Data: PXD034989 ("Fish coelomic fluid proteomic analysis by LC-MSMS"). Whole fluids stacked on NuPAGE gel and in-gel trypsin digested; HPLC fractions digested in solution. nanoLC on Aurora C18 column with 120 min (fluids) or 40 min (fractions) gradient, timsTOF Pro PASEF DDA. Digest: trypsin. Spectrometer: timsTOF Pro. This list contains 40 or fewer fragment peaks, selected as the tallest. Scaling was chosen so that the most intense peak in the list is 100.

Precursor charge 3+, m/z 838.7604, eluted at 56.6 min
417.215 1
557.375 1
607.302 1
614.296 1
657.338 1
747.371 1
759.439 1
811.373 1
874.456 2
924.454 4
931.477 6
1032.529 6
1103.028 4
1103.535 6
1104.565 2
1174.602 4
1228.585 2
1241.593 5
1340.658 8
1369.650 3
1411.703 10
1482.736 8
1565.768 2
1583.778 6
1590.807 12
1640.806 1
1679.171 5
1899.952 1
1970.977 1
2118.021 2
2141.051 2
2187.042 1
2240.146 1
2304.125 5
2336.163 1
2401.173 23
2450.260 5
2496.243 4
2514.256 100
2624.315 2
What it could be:
#1 IPVSM(ox)ATAHPGYVAATGDSDVAVLR: confident
PTMs: oxidation on M5
Elemental formula: C109H176N30O36S
Theoretical neutral mass: 2513.2584 Da
Precursor mass error: +0.4 ppm
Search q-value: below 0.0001
Protein match: Coagulation factor VIIi (f7i, A0A8D0AW39)
Measured neutral mass: 2513.259 Da
Explained peaks: int. PGYV (417.215), y5 (557.375), y15²⁺ (747.371), y7 (759.439), y8 (874.456), b9 (924.454), y9 (931.477), y10 (1032.529), y22²⁺ (1103.028), y22²⁺ M+1 (1103.535), y12 (1174.602), b12 (1241.593), b13 (1340.658), b14 (1411.703), b15 (1482.736), b16-H2O (1565.768), b16 (1583.778), y16 (1590.807), b17 (1640.806), y19 (1899.952), y20 (1970.977), y21 (2118.021), y22-CH4SO (2141.051), y22-H2O (2187.042), y23 (2304.125), y24 (2401.173), p (2514.256)